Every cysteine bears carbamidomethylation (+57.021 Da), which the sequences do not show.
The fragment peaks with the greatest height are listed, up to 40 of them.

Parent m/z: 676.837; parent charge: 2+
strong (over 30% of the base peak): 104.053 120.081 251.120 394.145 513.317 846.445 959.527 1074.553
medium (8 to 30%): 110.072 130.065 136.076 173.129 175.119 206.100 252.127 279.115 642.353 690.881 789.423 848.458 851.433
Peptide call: MFDLGFEPQIR, 0.99
PTMs: none
Bonds covered: 7 of 10
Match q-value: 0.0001
Precursor neutral mass: 1351.659 Da
Residues whose order the peaks leave open: M1-F2, P8-I10
Labelled peaks: y7 = 846.445 | y4 = 513.317 | a2 = 251.120 | Imm-F = 120.081 | y9 = 1074.553 | b3 = 394.145 | y8 = 959.527 | Imm-M = 104.053 | y1 = 175.119 | y6 = 789.423 | y5 = 642.353 | b2 = 279.115

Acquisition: Enzymatic digestion was performed using trypsin. Analysis was carried out on Q Exactive.